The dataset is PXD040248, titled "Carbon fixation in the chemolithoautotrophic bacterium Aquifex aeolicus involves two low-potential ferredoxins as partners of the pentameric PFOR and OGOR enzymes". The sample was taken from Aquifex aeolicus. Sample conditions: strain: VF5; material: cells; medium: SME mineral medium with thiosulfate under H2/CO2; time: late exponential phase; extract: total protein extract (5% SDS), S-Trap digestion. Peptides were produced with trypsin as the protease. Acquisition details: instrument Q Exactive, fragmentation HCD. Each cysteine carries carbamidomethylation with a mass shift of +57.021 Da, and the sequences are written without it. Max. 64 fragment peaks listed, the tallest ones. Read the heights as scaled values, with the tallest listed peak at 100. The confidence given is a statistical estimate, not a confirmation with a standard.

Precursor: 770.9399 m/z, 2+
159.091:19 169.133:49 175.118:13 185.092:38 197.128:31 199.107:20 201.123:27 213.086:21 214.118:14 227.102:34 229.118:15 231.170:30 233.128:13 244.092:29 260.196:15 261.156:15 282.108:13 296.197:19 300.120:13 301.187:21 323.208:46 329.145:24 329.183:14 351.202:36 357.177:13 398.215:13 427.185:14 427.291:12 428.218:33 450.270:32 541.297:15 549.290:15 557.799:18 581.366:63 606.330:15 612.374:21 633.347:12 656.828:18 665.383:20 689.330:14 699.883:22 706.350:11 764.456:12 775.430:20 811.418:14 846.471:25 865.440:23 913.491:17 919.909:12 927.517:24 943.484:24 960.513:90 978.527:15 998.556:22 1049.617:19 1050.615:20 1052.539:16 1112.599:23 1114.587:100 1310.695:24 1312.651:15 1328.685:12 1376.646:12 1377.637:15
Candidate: KLQELYANPGPVVI
Assignment confidence: 99%
Modifications: none
Formula: C72H117N17O20
Calculated monoisotopic mass: 1539.8661 Da
Precursor mass error: -0.5 ppm
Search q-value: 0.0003
Peptide ends: one end was not made by the enzyme
Residues whose order the peaks leave open: K1-L5, P9-G10, V13-I14
Interpreted peaks:
y2+: 231.17
y4+: 427.29
y6+: 581.37
b5+: 612.37
b6+: 775.43
b7+: 846.47
b8+: 960.51
b10+: 1114.59
b10++: 557.80
b11++: 606.33
b12+: 1310.70
b8-NH3+: 943.48
b10-NH3++: 549.29
int(PVV): 296.20
int(PGPV): 351.20
int(PGPVV): 450.27